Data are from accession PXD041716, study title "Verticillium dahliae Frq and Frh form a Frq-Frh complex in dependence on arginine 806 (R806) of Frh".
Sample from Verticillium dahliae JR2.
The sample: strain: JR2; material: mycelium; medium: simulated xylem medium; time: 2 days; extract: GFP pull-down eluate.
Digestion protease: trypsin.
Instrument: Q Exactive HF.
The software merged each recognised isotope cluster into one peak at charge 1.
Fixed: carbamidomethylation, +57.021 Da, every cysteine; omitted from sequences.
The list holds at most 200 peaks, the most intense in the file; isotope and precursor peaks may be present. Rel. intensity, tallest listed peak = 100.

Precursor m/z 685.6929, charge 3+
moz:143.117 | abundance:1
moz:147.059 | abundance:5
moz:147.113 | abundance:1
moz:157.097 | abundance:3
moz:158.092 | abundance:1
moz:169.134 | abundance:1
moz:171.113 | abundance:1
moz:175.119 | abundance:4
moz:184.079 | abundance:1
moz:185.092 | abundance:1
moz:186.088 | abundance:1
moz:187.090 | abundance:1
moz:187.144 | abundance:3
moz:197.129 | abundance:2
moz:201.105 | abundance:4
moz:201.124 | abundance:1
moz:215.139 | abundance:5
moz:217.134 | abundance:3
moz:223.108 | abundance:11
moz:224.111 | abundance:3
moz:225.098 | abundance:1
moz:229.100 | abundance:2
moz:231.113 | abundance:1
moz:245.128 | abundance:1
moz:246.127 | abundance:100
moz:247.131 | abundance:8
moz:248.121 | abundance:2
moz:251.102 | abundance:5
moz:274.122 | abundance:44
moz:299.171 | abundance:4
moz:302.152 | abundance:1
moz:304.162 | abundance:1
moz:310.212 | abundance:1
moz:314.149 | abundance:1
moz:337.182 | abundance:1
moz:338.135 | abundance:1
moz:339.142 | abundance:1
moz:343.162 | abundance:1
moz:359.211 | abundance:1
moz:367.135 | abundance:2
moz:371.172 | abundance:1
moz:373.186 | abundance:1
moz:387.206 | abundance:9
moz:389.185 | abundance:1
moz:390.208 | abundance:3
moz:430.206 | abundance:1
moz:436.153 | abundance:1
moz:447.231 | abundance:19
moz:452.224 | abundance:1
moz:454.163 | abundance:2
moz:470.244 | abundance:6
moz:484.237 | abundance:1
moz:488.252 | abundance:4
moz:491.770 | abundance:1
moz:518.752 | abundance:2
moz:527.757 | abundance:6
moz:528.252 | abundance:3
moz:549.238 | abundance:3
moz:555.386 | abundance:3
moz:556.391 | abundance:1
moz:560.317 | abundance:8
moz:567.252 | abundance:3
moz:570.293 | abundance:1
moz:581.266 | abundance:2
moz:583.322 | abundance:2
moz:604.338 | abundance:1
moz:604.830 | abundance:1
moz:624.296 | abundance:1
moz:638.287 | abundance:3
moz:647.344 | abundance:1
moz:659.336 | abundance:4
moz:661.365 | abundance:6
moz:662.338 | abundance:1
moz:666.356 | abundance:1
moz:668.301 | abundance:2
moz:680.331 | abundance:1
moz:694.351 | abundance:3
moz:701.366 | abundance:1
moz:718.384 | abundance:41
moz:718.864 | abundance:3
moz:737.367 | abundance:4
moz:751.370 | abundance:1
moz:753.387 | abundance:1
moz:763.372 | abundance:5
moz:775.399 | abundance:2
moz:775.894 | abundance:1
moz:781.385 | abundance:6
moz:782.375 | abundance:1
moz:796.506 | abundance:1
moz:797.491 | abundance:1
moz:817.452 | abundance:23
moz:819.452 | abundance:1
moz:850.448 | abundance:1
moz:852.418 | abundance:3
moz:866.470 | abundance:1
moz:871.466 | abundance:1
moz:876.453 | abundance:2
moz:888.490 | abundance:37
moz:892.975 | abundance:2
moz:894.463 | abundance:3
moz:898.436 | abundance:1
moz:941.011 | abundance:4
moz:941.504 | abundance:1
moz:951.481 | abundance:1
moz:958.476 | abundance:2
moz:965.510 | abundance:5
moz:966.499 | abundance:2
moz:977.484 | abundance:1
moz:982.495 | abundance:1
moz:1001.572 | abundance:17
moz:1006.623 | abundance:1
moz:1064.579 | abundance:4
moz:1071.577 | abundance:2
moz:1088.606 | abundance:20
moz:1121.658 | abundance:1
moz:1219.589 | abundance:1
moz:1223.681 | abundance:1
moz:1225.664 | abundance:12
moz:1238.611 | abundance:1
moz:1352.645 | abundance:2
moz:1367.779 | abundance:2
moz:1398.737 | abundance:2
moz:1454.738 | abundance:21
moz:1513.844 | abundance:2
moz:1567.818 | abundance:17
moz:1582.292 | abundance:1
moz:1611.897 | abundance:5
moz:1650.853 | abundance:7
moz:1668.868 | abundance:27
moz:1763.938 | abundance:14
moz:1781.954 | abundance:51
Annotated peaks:
y(1)+ 175.119
y(4)+ 390.208
y(5)+ 447.231
y(6)+ 560.317
y(7)+ 661.365
y(8)+ 718.384
y(9)+ 817.452
y(10)+ 888.490
y(11)+ 1001.572
y(12)+ 1088.606
y(13)+ 1225.664
y(16)+ 1454.738
y(17)+ 1567.818
y(18)+ 1668.868
y(19)+ 1781.954
y(20)++ 941.011
b(2)+ 274.122
b(3)+ 387.206
b(4)+ 488.252
b(9)++ 484.237
b(10)++ 527.757
b(12)+ 1238.611
y(1)-NH3+ 158.092
y(4)-NH3+ 373.186
y(5)-NH3+ 430.206
y(10)-NH3+ 871.466
y(12)-NH3+ 1071.577
y(14)-NH3++ 662.338
y(16)-H2O++ 718.864
y(18)-H2O+ 1650.853
y(19)-H2O+ 1763.938
b(4)-H2O+ 470.244
b(5)-H2O+ 583.322
b(10)-H2O++ 518.752
a(1)+ 147.059
a(2)+ 246.127
a(3)+ 359.211
internal-LG-CO 143.117
internal-VG 157.097
internal-LG 171.113
internal-LT-CO 187.144
internal-LT-H2O 197.129
internal-SI 201.124
internal-LT 215.139
internal-HS 225.098
internal-LGGD 343.162
internal-GGDH 367.135
a(2)+ M+1 247.131
y(20)++ M+1 941.504
First choice: (+43.01)-MVLTLGGDHSIAVGTIGGSAR
Reliability: 85%
Mods: carbamylation on the N-terminus | Calculated monoisotopic mass: 2054.0579 Da | Mass error: -0.5 ppm | Bond coverage: 16 of 20 | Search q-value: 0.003 | Neutral mass: 2054.057 Da | Stretches of unproven order: G6-D8, G18-A20